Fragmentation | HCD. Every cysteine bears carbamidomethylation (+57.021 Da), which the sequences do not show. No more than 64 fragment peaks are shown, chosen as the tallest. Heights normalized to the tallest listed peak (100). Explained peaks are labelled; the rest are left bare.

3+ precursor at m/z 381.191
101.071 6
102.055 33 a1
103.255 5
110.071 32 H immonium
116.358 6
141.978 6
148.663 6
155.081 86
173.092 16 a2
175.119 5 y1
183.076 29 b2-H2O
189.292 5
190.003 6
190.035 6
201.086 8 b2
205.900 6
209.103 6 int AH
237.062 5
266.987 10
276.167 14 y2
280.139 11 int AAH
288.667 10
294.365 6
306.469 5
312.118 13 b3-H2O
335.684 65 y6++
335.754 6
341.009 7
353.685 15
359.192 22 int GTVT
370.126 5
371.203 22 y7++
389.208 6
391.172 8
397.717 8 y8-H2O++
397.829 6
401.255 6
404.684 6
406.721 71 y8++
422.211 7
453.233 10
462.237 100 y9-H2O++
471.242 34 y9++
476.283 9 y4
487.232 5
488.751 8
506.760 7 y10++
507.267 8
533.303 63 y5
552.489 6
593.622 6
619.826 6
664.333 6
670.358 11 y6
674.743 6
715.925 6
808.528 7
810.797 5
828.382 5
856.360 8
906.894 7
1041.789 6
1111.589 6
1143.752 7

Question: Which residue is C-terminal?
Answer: Arginine (R)

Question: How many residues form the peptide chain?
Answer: It has 11 residues.

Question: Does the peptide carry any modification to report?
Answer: No, there is none to report.

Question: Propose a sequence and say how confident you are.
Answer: EAEAAHGTVTR
Reliability: very high, 99%
Runners-up: none in contention

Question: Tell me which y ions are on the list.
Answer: y1, y2, y4, y5, y6, y7, y8, y9 and y10.

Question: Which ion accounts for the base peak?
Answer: Ion y9-H2O++ is the peak at m/z 462.237: the last 9 residues (EAAHGTVTR), charge 2+ after loss of water.

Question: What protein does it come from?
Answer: Isocitrate dehydrogenase [NADP], mitochondrial (IDH2, P48735), residues 343 to 353; the same sequence is also encoded elsewhere (other genes: 1).